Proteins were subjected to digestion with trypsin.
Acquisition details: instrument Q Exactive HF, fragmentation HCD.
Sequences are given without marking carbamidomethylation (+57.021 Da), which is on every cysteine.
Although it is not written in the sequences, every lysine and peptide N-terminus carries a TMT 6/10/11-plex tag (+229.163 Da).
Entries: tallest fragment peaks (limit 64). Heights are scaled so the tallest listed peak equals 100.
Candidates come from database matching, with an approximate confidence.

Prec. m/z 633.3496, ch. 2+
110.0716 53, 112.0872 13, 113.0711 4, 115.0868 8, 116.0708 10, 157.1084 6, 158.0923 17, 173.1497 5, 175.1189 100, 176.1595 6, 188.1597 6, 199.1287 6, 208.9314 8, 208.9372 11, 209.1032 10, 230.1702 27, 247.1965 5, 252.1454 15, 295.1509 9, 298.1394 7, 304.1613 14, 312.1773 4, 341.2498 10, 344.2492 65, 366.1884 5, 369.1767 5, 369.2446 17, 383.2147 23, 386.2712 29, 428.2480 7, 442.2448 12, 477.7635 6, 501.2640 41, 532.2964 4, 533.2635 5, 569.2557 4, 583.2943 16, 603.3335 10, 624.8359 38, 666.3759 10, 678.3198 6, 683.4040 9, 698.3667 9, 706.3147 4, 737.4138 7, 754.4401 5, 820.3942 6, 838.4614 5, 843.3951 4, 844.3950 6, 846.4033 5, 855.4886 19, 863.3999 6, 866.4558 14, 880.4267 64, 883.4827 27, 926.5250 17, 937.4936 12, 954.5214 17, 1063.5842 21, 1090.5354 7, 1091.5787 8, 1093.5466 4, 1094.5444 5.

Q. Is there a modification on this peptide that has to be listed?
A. No, there is none to report.

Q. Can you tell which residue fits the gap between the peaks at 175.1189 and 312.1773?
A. A residue mass of 137.0589, that of histidine (H), matches the observed gap of 137.0584.

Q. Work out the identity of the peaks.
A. {"175.1189": "y(1) +R", "312.1773": "y(2) +H", "383.2147": "y(3) +A", "583.2943": "y(5) +AE", "880.4267": "y(8) +PAE", "386.2712": "b(1) +R", "683.4040": "b(4) +PAE", "754.4401": "b(5) +A", "883.4827": "b(6) +E", "442.2448": "b(6)²⁺", "954.5214": "b(7) +A", "477.7635": "b(7)²⁺", "1091.5787": "b(8) +H", "157.1084": "y(1)-H2O", "158.0923": "y(1)-NH3", "295.1509": "y(2)-NH3", "366.1884": "y(3)-NH3", "863.3999": "y(8)-NH3", "666.3759": "b(4)-NH3", "737.4138": "b(5)-NH3", "866.4558": "b(6)-NH3", "937.4936": "b(7)-NH3", "855.4886": "a(6)", "926.5250": "a(7)", "1063.5842": "a(8)", "624.8359": "parent-NH3²⁺", "209.1032": "internal AH", "298.1394": "internal PAE", "369.1767": "internal PAEA", "569.2557": "internal PAEAEA", "110.0716": "Imm-H", "112.0872": "Imm-R-NH3", "230.1702": "whole tag"}

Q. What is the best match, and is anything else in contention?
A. RPAEAEAHR
Confidence: 99%
Next best: none in contention

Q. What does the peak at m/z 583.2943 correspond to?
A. At m/z 583.2943 the ion is y(5), which denotes the last 5 residues (AEAHR), charge 1+.